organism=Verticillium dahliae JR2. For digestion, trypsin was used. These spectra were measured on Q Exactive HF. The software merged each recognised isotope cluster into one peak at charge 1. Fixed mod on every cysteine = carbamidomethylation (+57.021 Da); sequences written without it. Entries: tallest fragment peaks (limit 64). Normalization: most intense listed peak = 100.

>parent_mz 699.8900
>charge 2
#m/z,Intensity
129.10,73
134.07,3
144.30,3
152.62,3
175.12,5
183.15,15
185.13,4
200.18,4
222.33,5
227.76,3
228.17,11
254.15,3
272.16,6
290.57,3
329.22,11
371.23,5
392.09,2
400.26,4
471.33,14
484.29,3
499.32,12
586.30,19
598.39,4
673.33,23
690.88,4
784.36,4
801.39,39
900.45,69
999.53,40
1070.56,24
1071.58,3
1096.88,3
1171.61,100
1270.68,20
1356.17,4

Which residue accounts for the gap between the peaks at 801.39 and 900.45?
The gap is 99.06, which matches valine (V), residue mass 99.07.

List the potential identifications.
KVTAVVQSPQGER, 0.99

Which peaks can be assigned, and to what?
[(175.12, "y(1)+"), (586.30, "y(5)+"), (673.33, "y(6)+"), (801.39, "y(7)+"), (900.45, "y(8)+"), (999.53, "y(9)+"), (1070.56, "y(10)+"), (1171.61, "y(11)+"), (1270.68, "y(12)+"), (228.17, "b(2)+"), (329.22, "b(3)+"), (400.26, "b(4)+"), (499.32, "b(5)+"), (598.39, "b(6)+"), (784.36, "y(7)-NH3+"), (200.18, "a(2)+"), (471.33, "a(5)+"), (690.88, "precursor-H2O++"), (254.15, "internal VTA-H2O"), (272.16, "internal VTA"), (371.23, "internal VTAV")]

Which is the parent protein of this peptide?
Plasma membrane ATPase (BJF96_g5017, A0A2J8C3N6), residues 462 to 474.

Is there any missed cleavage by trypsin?
1, on the C-terminal side of K1.

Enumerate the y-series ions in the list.
y1, y5, y6, y7, y8, y9, y10, y11 and y12.

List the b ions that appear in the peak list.
b2, b3, b4, b5 and b6.